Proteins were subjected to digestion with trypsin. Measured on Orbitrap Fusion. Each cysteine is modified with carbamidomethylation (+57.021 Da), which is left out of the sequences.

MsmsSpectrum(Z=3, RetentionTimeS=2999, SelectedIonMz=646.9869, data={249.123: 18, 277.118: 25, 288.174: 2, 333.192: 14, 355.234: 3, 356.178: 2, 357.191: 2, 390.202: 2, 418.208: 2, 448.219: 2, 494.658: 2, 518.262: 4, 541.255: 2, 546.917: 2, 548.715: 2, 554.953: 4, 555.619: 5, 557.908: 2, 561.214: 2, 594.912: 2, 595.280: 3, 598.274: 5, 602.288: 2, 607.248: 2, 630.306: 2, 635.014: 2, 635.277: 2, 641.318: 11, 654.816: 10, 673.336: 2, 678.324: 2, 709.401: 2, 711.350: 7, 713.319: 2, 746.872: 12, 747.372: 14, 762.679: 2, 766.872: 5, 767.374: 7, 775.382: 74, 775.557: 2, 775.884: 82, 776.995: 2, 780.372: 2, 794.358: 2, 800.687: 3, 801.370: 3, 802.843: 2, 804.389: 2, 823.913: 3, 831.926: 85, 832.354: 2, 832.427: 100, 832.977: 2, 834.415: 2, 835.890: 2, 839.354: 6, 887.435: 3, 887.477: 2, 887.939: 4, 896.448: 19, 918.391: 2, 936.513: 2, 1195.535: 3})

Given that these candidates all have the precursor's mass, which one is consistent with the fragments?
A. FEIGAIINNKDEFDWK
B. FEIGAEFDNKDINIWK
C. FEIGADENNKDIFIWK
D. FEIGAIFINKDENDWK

A, sequence FEIGAIINNKDEFDWK.

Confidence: near certain, 99%
Annotated peaks: 333.192 is y2 +WK | 448.219 is y3 +D | 595.280 is y4 +F | 839.354 is y6 +DE | 541.255 is y8++ +NK | 1195.535 is y9 +N | 598.274 is y9++ | 654.816 is y10++ +I | 711.350 is y11++ +I | 746.872 is y12++ +A | 775.382 is y13++ +G | 831.926 is y14++ +I | 554.953 is y14+++ | 896.448 is y15++ +E | 277.118 is b2 +FE | 390.202 is b3 +I | 518.262 is b5 +GA | 766.872 is y13-NH3++ | 887.435 is y15-H2O++ | 249.123 is a2 | 641.318 is p-NH3+++ | 355.234 is internal IGAI | 747.372 is y12++ isotope | 767.374 is y13-NH3++ isotope | 775.884 is y13++ isotope | 832.427 is y14++ isotope | 887.939 is y15-H2O++ isotope